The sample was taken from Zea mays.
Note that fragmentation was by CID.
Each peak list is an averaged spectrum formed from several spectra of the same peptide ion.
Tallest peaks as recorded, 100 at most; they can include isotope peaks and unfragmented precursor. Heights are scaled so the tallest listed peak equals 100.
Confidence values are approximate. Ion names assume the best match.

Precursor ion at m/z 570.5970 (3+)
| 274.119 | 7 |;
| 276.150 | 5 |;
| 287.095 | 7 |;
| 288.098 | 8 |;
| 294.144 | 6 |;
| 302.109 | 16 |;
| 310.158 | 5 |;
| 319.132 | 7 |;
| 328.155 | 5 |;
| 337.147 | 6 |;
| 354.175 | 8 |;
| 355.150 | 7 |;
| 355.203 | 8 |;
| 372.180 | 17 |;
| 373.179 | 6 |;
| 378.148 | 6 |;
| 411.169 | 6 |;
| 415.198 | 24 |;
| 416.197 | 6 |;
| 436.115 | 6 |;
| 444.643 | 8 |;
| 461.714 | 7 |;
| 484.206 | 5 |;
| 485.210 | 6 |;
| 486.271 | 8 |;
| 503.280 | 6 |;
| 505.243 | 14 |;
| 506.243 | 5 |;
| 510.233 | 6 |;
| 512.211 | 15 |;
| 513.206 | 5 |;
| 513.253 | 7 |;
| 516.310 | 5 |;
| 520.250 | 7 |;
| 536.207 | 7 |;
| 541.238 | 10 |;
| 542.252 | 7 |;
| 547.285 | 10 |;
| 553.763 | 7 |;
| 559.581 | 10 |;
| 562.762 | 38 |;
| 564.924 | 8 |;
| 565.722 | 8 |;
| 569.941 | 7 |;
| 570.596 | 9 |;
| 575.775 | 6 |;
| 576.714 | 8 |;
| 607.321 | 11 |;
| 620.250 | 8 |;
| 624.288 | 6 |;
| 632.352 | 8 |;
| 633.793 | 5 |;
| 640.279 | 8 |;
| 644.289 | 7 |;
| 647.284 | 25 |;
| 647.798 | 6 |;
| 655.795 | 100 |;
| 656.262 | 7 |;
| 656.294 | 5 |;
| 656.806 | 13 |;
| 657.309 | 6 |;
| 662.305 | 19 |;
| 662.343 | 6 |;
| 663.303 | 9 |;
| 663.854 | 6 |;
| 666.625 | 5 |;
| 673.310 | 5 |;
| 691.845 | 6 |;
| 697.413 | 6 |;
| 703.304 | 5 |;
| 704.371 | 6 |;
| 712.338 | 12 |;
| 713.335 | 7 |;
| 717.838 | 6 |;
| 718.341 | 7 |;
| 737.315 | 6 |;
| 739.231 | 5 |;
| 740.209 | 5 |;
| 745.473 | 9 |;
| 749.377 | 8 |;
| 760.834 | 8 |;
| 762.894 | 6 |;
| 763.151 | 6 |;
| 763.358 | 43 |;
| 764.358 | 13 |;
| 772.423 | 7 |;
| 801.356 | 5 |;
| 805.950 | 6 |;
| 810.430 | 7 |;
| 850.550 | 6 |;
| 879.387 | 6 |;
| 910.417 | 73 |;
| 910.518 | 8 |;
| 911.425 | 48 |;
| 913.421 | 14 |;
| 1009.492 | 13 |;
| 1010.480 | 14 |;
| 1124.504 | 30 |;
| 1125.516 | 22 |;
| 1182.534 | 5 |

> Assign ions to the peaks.
547.285 is y4, 662.305 is y5, 763.358 is y6, 910.417 is y7, 1009.492 is y8, 505.243 is y8^2+, 1124.504 is y9, 562.762 is y9^2+, 655.795 is y10^2+, 712.338 is y11^2+, 287.095 is b3, 644.289 is y5-18, 553.763 is y9-18^2+, 647.284 is y10-17^2+, 760.834 is y12-17^2+, 564.924 is prec-17^3+, 570.596 is prec^3+, 274.119 is int(WD-28), 302.109 is int(WD), 415.198 is int(IWD), 416.197 is int(IWD) isotope, 656.294 is y10^2+ isotope, 663.303 is y5 isotope, 764.358 is y6 isotope, 911.425 is y7 isotope, 1010.480 is y8 isotope, 1125.516 is y9 isotope

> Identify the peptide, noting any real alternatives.
GDNIWDVFTDDKER
Confidence in the match: 0.99